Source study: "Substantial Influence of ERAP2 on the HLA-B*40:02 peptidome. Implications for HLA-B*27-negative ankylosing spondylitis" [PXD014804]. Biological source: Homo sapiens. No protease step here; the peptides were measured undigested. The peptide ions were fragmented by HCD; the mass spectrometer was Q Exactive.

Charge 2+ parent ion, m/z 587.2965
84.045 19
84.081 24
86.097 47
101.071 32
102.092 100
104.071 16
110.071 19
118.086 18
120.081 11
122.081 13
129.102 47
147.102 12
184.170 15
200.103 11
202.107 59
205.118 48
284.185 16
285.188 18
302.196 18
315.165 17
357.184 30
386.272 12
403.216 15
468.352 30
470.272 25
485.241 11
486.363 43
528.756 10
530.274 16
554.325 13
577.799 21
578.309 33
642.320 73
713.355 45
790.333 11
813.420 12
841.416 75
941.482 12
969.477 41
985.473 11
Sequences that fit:
1. REALGDAQQSV	99%
Modified residues: none
Elemental formula: C47H80N16O19
Calculated monoisotopic mass: 1172.5786 Da
Matched intensity: 48%
From protein: DnaJ homolog subfamily C member 7 (DNAJC7, Q99615)
Protein positions: 79-89
Organism: Homo sapiens
Order not shown by the fragments: R1-A3, G5-D6
Marked peaks:
b8 841.42
b6 642.32
y2 205.12
imm(L/I) 86.10
b7 713.36
b9 969.48
imm(Q) 101.07
b3 357.18
b4 470.27
imm(E-H2O) 84.05
y1 118.09
y3-H2O 315.17
a8 813.42
a9 941.48
b9++ 485.24
int AQ 200.10
b10++ 528.76